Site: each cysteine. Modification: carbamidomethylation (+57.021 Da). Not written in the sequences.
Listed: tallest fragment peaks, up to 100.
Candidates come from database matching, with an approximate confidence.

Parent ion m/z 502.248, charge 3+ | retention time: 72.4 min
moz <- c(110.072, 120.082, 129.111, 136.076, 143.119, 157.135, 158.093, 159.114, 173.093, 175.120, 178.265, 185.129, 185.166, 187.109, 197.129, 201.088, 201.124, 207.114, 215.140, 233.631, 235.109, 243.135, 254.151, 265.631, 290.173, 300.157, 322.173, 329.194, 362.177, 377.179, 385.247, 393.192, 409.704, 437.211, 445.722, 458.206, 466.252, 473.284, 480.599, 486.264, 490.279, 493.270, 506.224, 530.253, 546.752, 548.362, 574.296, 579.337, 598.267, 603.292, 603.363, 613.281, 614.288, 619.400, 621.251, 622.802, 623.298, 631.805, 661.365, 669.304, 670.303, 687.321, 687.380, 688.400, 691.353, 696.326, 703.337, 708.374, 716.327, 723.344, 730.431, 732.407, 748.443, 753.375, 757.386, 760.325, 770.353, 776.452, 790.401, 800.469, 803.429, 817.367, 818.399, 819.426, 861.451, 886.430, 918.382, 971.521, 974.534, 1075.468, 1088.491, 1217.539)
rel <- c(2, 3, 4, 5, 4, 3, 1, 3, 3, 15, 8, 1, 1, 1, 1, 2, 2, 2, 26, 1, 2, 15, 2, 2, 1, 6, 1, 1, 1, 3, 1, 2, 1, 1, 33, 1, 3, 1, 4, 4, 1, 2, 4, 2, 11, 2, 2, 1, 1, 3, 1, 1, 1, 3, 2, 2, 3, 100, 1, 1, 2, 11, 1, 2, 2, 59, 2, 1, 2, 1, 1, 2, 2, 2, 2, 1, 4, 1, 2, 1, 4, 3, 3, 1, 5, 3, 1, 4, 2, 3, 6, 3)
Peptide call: IEGISDLRDESDR
Reliability: 0.99
Modified residues: none; Chemical formula: C60H101N19O26; Backbone bonds with an ion: 9 of 12; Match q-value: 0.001; Species: Rhizobium etli; Measured neutral mass: 1503.722 Da
Peak assignments: y1 175.120, y3 377.179, y4 506.224, y5 621.251, y7++ 445.722, y9++ 546.752, y10++ 603.292, y11++ 631.805, y12++ 696.326, b2 243.135, b3 300.157, y1-NH3 158.093, y6-NH3 760.325, y7-NH3++ 437.211, y9-NH3 1075.468, y11-H2O++ 622.802, y11-NH3++ 623.298, y12-H2O++ 687.321, a2 215.140, int(IS) 201.124

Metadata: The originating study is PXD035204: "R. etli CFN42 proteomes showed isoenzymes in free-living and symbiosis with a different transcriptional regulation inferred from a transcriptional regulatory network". Species of origin: Rhizobium etli CFN 42. Sample details: strain: CFN42; material: bacteroids from root nodules; setting: symbiosis with Phaseolus vulgaris; time: 18 days post-inoculation. The proteins had been digested by trypsin. Instrument: LTQ (fragmentation by HCD).